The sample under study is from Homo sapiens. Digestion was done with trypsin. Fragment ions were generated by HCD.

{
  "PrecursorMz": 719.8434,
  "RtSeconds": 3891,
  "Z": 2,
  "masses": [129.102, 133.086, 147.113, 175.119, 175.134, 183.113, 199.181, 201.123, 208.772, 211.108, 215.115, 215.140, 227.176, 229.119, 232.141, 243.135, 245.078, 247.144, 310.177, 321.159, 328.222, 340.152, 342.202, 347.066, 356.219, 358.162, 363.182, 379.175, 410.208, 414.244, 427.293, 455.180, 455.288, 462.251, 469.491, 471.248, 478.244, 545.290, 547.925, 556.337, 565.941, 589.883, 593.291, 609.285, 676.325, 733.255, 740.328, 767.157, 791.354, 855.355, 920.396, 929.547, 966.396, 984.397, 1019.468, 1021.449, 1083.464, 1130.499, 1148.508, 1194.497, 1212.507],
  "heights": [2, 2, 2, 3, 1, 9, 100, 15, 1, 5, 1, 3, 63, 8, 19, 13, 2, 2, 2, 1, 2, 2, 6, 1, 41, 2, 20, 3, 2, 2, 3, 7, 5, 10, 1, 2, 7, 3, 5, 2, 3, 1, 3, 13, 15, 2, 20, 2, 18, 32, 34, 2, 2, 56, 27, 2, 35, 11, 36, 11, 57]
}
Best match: LIEVEDMM[Oxidation]VMGR (toss-up, 55%); or LIEVEDM[Oxidation]MVMGR (long shot, 35%); or LIEVEDMMVM[Oxidation]GR (long shot, 5%)
The doubt is over which residue is modified.
Taxon: Homo sapiens
Assignments (best match): 199.181 [a2]; 227.176 [b2]; 1212.507 [y10]; 984.397 [y8]; 356.219 [b3]; 1148.508 [y10-CH4SO]; 1083.464 [y9]; 920.396 [y8-CH4SO]; 855.355 [y7]; 1019.468 [y9-CH4SO]; 363.182 [y3]; 740.328 [y6]; 232.141 [y2]; 791.354 [y7-CH4SO]; 676.325 [y6-CH4SO]; 201.123 [internal EV-CO]; 243.135 [internal IE]; 609.285 [y5]; 1194.497 [y10-H2O]; 462.251 [y4]; 229.119 [internal EV]; 342.202 [internal IEV]; 211.108 [internal EV-H2O]; 455.288 [b4]; 215.140 [internal IE-CO]; 427.293 [a4]; 545.290 [y5-CH4SO]; 175.119 [y1]; 340.152 [internal EVE-H2O]; 471.248 [internal IEVE]; 328.222 [a3]; 245.078 [internal ED]; 358.162 [internal EVE]; 215.115 [y2-NH3]